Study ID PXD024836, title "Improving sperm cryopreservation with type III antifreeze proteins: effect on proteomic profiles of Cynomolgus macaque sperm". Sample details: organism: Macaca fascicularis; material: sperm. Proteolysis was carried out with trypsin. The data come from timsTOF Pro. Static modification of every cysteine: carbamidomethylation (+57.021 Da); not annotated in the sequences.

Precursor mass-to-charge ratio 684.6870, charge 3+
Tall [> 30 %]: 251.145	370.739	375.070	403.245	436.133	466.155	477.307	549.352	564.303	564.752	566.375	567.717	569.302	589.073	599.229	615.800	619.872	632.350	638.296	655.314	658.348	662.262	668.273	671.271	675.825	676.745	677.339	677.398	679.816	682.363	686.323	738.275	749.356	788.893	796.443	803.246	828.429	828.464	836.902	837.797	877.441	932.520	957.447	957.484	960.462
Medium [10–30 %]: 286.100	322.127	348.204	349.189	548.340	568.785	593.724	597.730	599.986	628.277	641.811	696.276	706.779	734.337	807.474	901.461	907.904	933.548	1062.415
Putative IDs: {"LHILAQQQYEQLTHAMK": 0.90}
Modified residues: none
Chemical formula: C91H146N26O26S
Theoretical neutral mass: 2051.0622 Da
Mass error: -11.2 ppm
Intensity explained: 17%
Bond coverage: 6 of 16
Precursor neutral mass: 2051.039 Da
Stretches of unproven order: L1-H2, A5-Q8, Q11-H14, A15-K17
Peak annotations: b8 at 932.520, b2 at 251.145, b4 at 477.307, y7 at 828.429, y11-18^2+ at 679.816, y6-18 at 682.363, y10-18^2+ at 615.800, y8 at 957.484, y3 at 349.189, y15^2+ at 901.461